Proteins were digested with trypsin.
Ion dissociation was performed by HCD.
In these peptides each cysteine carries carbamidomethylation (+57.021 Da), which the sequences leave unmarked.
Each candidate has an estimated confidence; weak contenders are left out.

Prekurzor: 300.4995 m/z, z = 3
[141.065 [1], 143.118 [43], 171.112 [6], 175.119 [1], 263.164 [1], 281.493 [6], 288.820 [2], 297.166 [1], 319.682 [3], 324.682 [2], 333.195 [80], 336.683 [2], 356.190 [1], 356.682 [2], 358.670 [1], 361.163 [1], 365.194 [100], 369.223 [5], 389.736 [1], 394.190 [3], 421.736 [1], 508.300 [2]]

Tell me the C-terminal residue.
R, that is, arginine.

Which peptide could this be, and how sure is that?
GLGM[Oxidation]RPPR
Confidence: 99%

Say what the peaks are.
143.12 is a2 | 171.11 is b2 | 175.12 is y1 | 263.16 is y4++ | 281.49 is y7+++ | 333.20 is y6-CH4SO++ | 336.68 is y5++ | 356.68 is y6-NH3++ | 361.16 is internal GM[Oxidation]R | 365.19 is y6++ | 369.22 is y3 | 389.74 is y7-CH4SO++ | 421.74 is y7++ | 508.30 is y4-NH3